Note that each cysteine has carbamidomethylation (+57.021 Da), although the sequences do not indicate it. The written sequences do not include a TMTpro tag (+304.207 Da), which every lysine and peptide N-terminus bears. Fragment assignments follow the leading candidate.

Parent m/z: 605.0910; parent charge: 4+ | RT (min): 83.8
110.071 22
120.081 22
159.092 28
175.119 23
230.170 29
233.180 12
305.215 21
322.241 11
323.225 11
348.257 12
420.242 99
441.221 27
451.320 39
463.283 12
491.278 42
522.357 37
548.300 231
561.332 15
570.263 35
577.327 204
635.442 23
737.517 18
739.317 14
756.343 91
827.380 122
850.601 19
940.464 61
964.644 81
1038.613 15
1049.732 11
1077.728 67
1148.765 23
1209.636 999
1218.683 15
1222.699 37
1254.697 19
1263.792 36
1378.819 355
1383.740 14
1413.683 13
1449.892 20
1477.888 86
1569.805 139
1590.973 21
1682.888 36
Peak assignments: 110.071 [immonium H], 159.092 [immonium W], 175.119 [y1], 305.215 [intact tag], 441.221 [y3], 570.263 [y4], 737.517 [b1], 739.317 [y5-NH3], 756.343 [y5], 827.380 [y6], 850.601 [b2], 940.464 [y7], 964.644 [b3], 1049.732 [a4], 1077.728 [b4], 1148.765 [b5], 1263.792 [b6], 1378.819 [b7], 1449.892 [a8], 1477.888 [b8], 1590.973 [b9]
Proposed peptide: KINLADDVLAWEHER, probability 99%
Elemental formula: C96[13C]14H175N25[15N]4O31
Calculated monoisotopic mass: 2416.3360 Da
Error: -0.5 ppm
Intensity explained: 36%
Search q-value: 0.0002
Neutral mass: 2416.335 Da
Further peaks fit a co-eluting peptide: WKDTDEADLVLAK (4+), giving 451.320 [y1], 522.357 [y2], 635.442 [y3], 1254.697 [b5], 1383.740 [b6], 1569.805 [b8], 1682.888 [b9]

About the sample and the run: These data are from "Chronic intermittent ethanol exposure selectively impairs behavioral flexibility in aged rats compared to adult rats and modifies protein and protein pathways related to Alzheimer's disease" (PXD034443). This sample is of Rattus norvegicus origin. Conditions of this sample: material: hippocampus; time: young adult (8 weeks old at start); tmt mix: ethanol gavage and water gavage rats; fraction: 5. The protease here was trypsin. Acquisition instrument: Q Exactive HF.